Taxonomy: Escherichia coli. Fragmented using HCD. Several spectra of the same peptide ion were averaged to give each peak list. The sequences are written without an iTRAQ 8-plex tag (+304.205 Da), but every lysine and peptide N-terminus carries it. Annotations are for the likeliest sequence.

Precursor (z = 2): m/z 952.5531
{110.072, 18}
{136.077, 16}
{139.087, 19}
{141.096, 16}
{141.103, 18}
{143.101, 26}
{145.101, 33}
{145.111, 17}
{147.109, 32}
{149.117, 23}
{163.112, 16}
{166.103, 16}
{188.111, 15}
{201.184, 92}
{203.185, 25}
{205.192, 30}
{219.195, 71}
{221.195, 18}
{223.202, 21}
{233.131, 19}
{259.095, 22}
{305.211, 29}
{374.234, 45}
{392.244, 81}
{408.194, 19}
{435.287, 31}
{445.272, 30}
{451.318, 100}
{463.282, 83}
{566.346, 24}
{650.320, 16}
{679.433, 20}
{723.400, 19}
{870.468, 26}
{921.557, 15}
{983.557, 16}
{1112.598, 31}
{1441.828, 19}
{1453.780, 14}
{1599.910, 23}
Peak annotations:
* 136.077 = imm(Y)
* 305.211 = intact tag
* 392.244 = b1+
* 408.194 = internal PYF
* 435.287 = a2+
* 445.272 = b2-H2O+
* 451.318 = y1+
* 463.282 = b2+
* 566.346 = y2+
* 650.320 = internal PYFLE
* 679.433 = y3+
* 723.400 = b4+
* 870.468 = b5+
* 921.557 = y5+
* 983.557 = b6+
* 1112.598 = b7+
* 1441.828 = y9+
* 1453.780 = b10+
Plausible peptides:
#1 SAPYFLEILDK: high, 99%
Mods: only the fixed ones
Explained intensity: 49%
Cleavages seen: 9 of 10
Protein: Sugar phosphatase YidA (yidA, P0A8Y5)
Position in protein: 183-193
Residues the ladder does not order: P3-Y4